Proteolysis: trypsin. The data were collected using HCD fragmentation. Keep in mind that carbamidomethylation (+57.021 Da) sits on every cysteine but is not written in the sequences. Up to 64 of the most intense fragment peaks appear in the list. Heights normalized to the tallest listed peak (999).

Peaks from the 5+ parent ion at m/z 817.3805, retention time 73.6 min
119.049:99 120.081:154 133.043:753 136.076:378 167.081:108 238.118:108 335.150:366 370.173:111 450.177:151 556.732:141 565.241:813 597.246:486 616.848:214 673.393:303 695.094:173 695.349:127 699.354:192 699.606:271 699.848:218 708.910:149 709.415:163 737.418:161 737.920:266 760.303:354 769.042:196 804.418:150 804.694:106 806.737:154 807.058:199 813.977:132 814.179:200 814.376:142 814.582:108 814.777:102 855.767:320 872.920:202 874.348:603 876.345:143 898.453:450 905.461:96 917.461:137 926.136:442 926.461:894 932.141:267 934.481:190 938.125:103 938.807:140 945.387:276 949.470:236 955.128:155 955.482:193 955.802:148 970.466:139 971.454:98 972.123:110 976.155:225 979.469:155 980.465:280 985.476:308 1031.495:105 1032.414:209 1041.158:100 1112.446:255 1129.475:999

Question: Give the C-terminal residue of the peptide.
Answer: R, that is, arginine.

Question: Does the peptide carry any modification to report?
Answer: Yes - oxidation on M18.

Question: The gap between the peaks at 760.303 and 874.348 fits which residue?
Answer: The step is 114.045; asparagine (N) has residue mass 114.043 and matches it.

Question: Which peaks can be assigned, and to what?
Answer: 120.081: immonium F, 133.043: immonium C(cam), 136.076: immonium Y, 335.150: y_2, 370.173: PSAN internal, 450.177: y_3, 556.732: y_9-NH3^2, 565.241: y_9^2, 597.246: y_4, 616.848: b_11^2, 673.393: b_12^2, 708.910: b_13^2, 709.415: b_13^2 13C, 737.418: b_14^2, 737.920: b_14^2 13C, 760.303: y_5, 769.042: b_21^3, 806.737: b_22^3, 813.977: parent-NH3^5, 814.179: parent-NH3^5 13C, 814.376: parent-NH3^5 13C2, 814.582: parent-NH3^5 13C3, 855.767: b_23^3, 874.348: y_6, 898.453: b_24^3, 932.141: b_25^3, 945.387: y_7, 985.476: b_26^3, 1032.414: y_8, 1112.446: y_9-NH3, 1129.475: y_9

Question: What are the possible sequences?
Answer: YGRRPYGVGLLIAGYDDM(ox)GPHIFQTCPSANYFDCR (almost certain, 99%)